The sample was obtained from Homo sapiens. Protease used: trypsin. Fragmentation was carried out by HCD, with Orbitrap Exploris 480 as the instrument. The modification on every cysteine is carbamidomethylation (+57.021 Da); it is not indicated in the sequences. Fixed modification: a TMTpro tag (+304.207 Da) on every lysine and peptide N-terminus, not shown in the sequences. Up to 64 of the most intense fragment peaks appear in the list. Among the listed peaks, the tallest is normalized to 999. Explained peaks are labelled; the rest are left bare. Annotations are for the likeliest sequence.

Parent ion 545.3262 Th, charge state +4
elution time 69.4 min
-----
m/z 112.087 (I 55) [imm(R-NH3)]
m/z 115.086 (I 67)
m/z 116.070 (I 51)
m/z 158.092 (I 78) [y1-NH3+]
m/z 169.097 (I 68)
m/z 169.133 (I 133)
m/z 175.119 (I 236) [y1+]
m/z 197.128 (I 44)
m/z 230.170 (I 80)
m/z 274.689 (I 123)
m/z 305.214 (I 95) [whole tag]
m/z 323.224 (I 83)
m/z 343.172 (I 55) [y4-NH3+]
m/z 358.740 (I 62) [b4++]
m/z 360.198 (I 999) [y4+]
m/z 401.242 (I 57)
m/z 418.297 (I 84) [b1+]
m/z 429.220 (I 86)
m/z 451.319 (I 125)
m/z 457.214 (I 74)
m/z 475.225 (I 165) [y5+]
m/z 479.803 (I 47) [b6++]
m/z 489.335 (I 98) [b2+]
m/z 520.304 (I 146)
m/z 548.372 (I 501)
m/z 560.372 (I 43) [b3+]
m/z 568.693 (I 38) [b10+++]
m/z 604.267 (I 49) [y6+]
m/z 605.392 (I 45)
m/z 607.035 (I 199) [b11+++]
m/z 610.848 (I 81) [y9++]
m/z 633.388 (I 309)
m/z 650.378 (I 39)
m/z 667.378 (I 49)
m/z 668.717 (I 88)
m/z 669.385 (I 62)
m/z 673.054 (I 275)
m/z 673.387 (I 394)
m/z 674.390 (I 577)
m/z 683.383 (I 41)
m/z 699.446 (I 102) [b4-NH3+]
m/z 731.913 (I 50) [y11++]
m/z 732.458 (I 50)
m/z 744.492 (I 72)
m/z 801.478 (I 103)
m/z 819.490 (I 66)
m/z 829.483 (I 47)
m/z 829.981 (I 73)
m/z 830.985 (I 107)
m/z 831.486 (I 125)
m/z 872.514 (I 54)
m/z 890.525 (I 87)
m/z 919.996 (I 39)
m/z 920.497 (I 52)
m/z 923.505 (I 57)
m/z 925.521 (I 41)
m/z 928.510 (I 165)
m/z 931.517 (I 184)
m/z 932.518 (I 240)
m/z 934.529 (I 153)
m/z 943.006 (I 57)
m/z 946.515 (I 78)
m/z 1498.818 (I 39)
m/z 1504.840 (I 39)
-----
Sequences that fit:
1) LAARLEALKEN(+0.98)GGAR, probability 0.99
Mods: deamidation on N11; Mass error: -0.9 ppm; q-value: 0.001; Species: Homo sapiens; Neutral mass: 2177.276 Da; Stretches of unproven order: L5-E6, A7-K9, G12-A14